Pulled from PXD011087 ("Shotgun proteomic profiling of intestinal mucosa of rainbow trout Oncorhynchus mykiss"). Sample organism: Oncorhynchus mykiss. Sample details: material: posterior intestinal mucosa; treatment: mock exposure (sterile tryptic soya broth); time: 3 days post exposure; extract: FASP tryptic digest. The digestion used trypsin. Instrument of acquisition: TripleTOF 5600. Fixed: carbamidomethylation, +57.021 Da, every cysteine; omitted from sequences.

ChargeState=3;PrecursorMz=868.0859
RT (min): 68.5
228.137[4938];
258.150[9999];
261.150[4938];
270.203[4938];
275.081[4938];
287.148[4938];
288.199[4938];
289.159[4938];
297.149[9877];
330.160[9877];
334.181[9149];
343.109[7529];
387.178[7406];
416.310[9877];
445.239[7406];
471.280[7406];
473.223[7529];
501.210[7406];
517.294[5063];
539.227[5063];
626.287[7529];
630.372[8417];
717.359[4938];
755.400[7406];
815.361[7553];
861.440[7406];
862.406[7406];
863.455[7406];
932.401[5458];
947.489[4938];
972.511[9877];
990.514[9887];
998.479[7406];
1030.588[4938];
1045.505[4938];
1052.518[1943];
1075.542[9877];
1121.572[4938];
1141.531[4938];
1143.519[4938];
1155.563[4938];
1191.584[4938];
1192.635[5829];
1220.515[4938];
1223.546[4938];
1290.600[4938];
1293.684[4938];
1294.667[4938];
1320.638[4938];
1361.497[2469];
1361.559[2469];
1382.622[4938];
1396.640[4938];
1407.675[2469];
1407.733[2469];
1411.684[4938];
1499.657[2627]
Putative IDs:
1. KPERDEWGNGLEAMQCALQLEK | 0.90
Explained intensity: 19%
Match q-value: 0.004
Precursor neutral mass: 2601.236 Da
Order not shown by the fragments: K1-G8, N9-G10, A13-Q15, C16-A17, Q19-K22
Ions assigned:
228.137[4938] unassigned;
258.150[9999] y2-H2O;
261.150[4938] unassigned;
270.203[4938] unassigned;
275.081[4938] unassigned;
287.148[4938] unassigned;
288.199[4938] unassigned;
289.159[4938] unassigned;
297.149[9877] unassigned;
330.160[9877] unassigned;
334.181[9149] unassigned;
343.109[7529] unassigned;
387.178[7406] unassigned;
416.310[9877] unassigned;
445.239[7406] unassigned;
471.280[7406] unassigned;
473.223[7529] unassigned;
501.210[7406] unassigned;
517.294[5063] y4;
539.227[5063] unassigned;
626.287[7529] unassigned;
630.372[8417] y5;
717.359[4938] y12 2+;
755.400[7406] unassigned;
815.361[7553] unassigned;
861.440[7406] y7;
862.406[7406] p-NH3 3+;
863.455[7406] unassigned;
932.401[5458] unassigned;
947.489[4938] unassigned;
972.511[9877] unassigned;
990.514[9887] unassigned;
998.479[7406] b8;
1030.588[4938] unassigned;
1045.505[4938] unassigned;
1052.518[1943] unassigned;
1075.542[9877] unassigned;
1121.572[4938] unassigned;
1141.531[4938] unassigned;
1143.519[4938] unassigned;
1155.563[4938] unassigned;
1191.584[4938] y10;
1192.635[5829] unassigned;
1220.515[4938] unassigned;
1223.546[4938] unassigned;
1290.600[4938] unassigned;
1293.684[4938] unassigned;
1294.667[4938] unassigned;
1320.638[4938] y11;
1361.497[2469] unassigned;
1361.559[2469] unassigned;
1382.622[4938] unassigned;
1396.640[4938] unassigned;
1407.675[2469] unassigned;
1407.733[2469] unassigned;
1411.684[4938] b12;
1499.657[2627] unassigned